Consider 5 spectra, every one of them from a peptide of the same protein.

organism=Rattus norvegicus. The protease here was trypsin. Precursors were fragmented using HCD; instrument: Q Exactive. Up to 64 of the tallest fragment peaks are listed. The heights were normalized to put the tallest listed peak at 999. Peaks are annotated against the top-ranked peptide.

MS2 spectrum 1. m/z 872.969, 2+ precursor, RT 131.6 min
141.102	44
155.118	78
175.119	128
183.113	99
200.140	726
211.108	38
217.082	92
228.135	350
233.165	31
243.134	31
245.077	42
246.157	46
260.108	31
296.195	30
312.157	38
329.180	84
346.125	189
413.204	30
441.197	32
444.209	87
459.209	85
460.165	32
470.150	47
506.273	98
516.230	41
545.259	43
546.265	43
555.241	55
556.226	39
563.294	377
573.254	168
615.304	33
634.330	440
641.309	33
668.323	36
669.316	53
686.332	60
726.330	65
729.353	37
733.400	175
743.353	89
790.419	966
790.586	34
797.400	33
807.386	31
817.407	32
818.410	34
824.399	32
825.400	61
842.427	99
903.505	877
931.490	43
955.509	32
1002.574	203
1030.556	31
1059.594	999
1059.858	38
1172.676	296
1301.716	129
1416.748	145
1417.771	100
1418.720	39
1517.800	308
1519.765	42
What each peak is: 1059.594 is y11, 790.419 is y8, 903.505 is y9, 200.140 is a2, 634.330 is y6, 563.294 is y5, 228.135 is b2, 1517.800 is y15, 1172.676 is y12, 1002.574 is y10, 346.125 is int TDE, 733.400 is y7, 573.254 is b5, 1416.748 is y14, 1301.716 is y13, 175.119 is y1, 842.427 is b8, 506.273 is y4, 217.082 is int TD, 743.353 is b7, 444.209 is b4, 459.209 is int ITDE, 329.180 is b3, 726.330 is b7-NH3, 825.400 is b8-NH3, 686.332 is b6, 555.241 is b5-H2O, 669.316 is b6-NH3, 246.157 is y2, 546.265 is y5-NH3, 545.259 is a5, 245.077 is int DE, 556.226 is b5-NH3, 211.108 is b2-NH3, 312.157 is b3-NH3, 668.323 is b6-H2O, 955.509 is b9, 243.134 is int EL
Candidate: NITDELGVLGVAGPYAR [very high, 99%]

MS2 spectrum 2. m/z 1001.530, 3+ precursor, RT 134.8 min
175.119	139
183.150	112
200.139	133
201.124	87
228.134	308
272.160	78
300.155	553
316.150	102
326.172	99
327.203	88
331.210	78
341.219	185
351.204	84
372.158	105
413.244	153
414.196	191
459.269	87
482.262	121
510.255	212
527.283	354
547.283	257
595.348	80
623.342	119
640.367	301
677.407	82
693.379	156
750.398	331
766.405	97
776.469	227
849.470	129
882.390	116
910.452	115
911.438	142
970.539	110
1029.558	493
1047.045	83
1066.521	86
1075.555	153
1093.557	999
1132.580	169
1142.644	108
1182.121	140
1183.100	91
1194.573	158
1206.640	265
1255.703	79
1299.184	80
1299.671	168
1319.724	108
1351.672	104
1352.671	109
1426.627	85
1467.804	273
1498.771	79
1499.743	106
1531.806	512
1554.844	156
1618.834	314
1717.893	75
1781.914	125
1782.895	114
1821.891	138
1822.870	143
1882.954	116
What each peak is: 1093.557 is y10, 300.155 is b3, 1531.806 is y14, 1029.558 is y10-CH4SO, 527.283 is b5, 750.398 is y7, 1618.834 is y15, 228.134 is int IN, 640.367 is b6, 1467.804 is y14-CH4SO, 1206.640 is y11, 547.283 is y10^2, 510.255 is b5-NH3, 341.219 is int IIN, 1132.580 is y21^2, 1554.844 is y15-CH4SO, 693.379 is y6, 413.244 is b4, 1075.555 is y20^2, 1182.121 is y22^2, 175.119 is y1, 200.139 is int IN-CO, 849.470 is y8, 1781.914 is y16, 623.342 is b6-NH3, 1882.954 is y17, 1319.724 is y12, 1142.644 is y11-CH4SO, 326.172 is int PDI, 766.405 is y14^2, 327.203 is int NIV, 459.269 is y4, 1047.045 is y19^2, 272.160 is a3, 331.210 is y3, 1717.893 is y16-CH4SO
Candidate: ADIINIVNGPITYSPDILPM[Oxidation]VGPHQGVR [very high, 99%]

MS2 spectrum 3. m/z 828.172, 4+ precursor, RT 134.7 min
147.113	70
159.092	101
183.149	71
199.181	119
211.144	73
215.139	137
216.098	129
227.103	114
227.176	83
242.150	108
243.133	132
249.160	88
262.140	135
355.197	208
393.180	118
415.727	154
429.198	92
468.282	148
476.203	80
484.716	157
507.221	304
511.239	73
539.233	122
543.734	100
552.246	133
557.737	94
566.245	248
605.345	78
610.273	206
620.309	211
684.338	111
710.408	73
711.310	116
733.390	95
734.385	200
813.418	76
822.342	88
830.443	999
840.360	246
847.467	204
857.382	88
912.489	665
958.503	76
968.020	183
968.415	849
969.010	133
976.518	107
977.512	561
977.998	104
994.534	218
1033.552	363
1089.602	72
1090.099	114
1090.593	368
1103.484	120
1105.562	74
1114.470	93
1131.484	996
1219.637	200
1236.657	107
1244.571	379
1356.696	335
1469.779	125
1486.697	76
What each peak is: 830.443 is y7, 1131.484 is b9, 968.415 is b8, 912.489 is y15^2, 977.512 is y8, 1244.571 is b10, 1090.593 is y9, 1033.552 is y17^2, 1356.696 is y11, 507.221 is y4, 566.245 is b9^2, 840.360 is b7, 620.309 is y5, 355.197 is int PEK, 610.273 is b5, 734.385 is int PEKIHE, 1219.637 is y10, 484.716 is b8^2, 415.727 is y7^2, 468.282 is int PEKI, 215.139 is int IE-CO, 262.140 is y2, 243.133 is int IE, 216.098 is b2, 1469.779 is y12, 539.233 is b4, 1103.484 is a9, 199.181 is int II-CO, 393.180 is y3, 1090.099 is y18^2, 227.103 is int EP, 684.338 is int PLLNMD, 159.092 is imm. W, 733.390 is y6, 557.737 is b9-NH3^2, 227.176 is int II, 476.203 is b8-NH3^2, 1486.697 is b12, 813.418 is y7-NH3, 511.239 is a4, 211.144 is int PL, 183.149 is int PL-CO, 147.113 is y1
Candidate: TNWHATEQYIIEPEKIHELFPLLNMDK [very high, 99%]

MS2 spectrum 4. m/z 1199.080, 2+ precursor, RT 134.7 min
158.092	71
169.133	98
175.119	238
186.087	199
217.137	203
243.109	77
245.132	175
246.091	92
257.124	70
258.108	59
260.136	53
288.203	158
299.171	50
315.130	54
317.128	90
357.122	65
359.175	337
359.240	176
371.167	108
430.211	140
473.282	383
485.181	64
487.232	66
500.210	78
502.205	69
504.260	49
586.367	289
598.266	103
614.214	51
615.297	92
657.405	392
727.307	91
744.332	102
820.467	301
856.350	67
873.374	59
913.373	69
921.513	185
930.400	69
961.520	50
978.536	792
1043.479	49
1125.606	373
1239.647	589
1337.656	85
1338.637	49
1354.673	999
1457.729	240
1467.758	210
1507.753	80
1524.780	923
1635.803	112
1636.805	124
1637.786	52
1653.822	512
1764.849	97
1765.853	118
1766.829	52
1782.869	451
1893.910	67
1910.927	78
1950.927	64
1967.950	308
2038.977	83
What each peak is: 1354.673 is y12, 1524.780 is y14, 978.536 is y9, 1239.647 is y11, 1653.822 is y15, 1782.869 is y16, 657.405 is y6, 473.282 is y4, 1125.606 is y10, 359.175 is b3, 1967.950 is y18, 820.467 is y7, 586.367 is y5, 175.119 is y1, 1467.758 is y13, 217.137 is a2, 186.087 is int NA, 921.513 is y8, 359.240 is y3, 245.132 is b2, 288.203 is y2, 430.211 is b4, 1636.805 is y15-NH3, 1765.853 is y16-NH3, 1635.803 is y15-H2O, 371.167 is int NAGQ, 598.266 is b6-NH3, 744.332 is b7, 1764.849 is y16-H2O, 615.297 is b6, 246.091 is int MN, 727.307 is b7-NH3, 317.128 is int MNA, 1337.656 is y12-NH3, 2038.977 is y19, 1507.753 is y14-NH3, 1910.927 is y17, 243.109 is int NAG, 158.092 is y1-NH3, 257.124 is int AGQ, 913.373 is b9-NH3, 930.400 is b9, 856.350 is b8-NH3, 1893.910 is y17-NH3, 487.232 is b5, 1950.927 is y18-NH3, 873.374 is b8, 258.108 is int QE, 315.130 is int GQE, 299.171 is int ALN, 1043.479 is b10
Candidate: IMNAGQEEGIDNFGTYALNALR [very high, 99%]

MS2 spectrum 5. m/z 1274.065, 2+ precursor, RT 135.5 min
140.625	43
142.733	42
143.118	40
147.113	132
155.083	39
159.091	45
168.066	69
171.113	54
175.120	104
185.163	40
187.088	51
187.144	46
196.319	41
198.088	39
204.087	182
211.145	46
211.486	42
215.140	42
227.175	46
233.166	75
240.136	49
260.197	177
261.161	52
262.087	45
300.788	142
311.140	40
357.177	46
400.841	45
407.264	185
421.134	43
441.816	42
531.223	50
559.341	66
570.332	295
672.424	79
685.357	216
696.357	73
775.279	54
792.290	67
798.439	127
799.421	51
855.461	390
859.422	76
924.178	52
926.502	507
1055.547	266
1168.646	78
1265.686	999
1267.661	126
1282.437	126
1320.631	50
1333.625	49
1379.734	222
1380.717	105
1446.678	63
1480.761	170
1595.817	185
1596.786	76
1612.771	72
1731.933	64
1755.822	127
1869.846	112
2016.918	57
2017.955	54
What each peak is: 1265.686 is y11, 926.502 is y8, 855.461 is y7, 570.332 is y4, 1055.547 is y9, 1379.734 is y12, 685.357 is y5, 407.264 is y3, 1595.817 is y14, 260.197 is y2, 1480.761 is y13, 147.113 is y1, 1755.822 is y15, 798.439 is y6, 1282.437 is b11, 1869.846 is y16, 1168.646 is y10, 233.166 is int FI-CO, 792.290 is b7, 2016.918 is y17, 171.113 is int GL, 775.279 is b7-NH3, 261.161 is int FI, 531.223 is b5, 357.177 is int AGLD, 211.145 is int PL, 159.091 is imm. W, 262.087 is int M[Oxidation]N, 143.118 is int GL-CO, 311.140 is int YF
Candidate: AWGSEM[Oxidation]NC[Carbamidomethyl]DTNPLEAGLDYFIK [very high, 99%]

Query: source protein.
Dimethylglycine dehydrogenase, mitochondrial (Dmgdh, Q63342).

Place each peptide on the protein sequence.
TNWHATEQYIIEPEKIHELFPLLNMDK (147-173), ADIINIVNGPITYSPDILPMVGPHQGVR (355-382), NITDELGVLGVAGPYAR (615-631), IMNAGQEEGIDNFGTYALNALR (691-712), AWGSEMNCDTNPLEAGLDYFIK (719-740).

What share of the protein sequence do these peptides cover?
The coverage comes to 116 of 857 residues, or 14%.